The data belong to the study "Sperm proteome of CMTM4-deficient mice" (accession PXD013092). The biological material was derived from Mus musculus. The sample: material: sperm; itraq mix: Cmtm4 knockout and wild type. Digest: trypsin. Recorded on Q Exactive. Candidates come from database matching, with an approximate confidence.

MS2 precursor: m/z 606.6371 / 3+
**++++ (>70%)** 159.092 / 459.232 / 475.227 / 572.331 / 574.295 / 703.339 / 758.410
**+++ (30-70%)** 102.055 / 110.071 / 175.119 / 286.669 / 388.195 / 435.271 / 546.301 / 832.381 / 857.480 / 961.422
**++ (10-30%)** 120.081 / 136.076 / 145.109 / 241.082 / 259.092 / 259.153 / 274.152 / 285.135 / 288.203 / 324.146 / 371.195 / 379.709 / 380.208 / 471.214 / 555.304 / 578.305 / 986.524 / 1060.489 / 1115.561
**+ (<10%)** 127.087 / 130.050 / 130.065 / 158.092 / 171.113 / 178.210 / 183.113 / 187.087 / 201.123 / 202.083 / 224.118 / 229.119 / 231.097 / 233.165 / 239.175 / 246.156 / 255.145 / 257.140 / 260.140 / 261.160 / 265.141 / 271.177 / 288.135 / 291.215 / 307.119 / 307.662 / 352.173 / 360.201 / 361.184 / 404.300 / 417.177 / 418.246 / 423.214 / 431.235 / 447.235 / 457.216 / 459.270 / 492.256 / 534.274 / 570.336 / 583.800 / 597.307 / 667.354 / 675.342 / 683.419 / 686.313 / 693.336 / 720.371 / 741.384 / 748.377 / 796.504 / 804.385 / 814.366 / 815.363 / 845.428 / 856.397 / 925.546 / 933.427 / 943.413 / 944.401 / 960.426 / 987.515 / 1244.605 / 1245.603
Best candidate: (+144.10)-ESNVEEEVWHFLR
Est. probability: 99%
Theoretical neutral mass: 1816.8866 Da | Precursor mass error: +1.6 ppm | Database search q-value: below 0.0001 | Protein match: Inorganic pyrophosphatase 2, mitochondrial (Ppa2, Q91VM9) | Residues: 317-329 | Species: Mus musculus | Observed mass: 1816.889 Da | Order not fixed by the main ion series: none
Peaks accounted for:
102.055 → imm. E
110.071 → imm. H
120.081 → imm. F
145.109 → intact tag
158.092 → y1-17
159.092 → imm. W
175.119 → y1
201.123 → int(VE-28)
202.083 → int(SN)
229.119 → int(VE)
231.097 → int(EE-28)
233.165 → int(FL-28)
241.082 → int(EE-18)
246.156 → a1
257.140 → int(HF-28)
259.092 → int(EE)
261.160 → int(FL)
271.177 → y2-17
274.152 → b1
285.135 → int(HF)
286.669 → y4^2
288.203 → y2
324.146 → int(WH)
361.184 → b2
371.195 → y5-17^2
379.709 → y5^2
418.246 → y3-17
423.214 → int(VWH)
435.271 → y3
447.235 → a3
457.216 → b3-18
471.214 → int(WHF)
475.227 → b3
546.301 → a4
555.304 → y4-17
572.331 → y4
574.295 → b4
675.342 → a5
686.313 → b5-17
703.339 → b5
741.384 → y5-17
758.410 → y5
804.385 → a6
814.366 → b6-18
832.381 → b6
857.480 → y6
933.427 → a7
943.413 → b7-18
944.401 → b7-17
961.422 → b7
986.524 → y7
1060.489 → b8
1115.561 → y8
1244.605 → y9
1245.603 → y9 M+1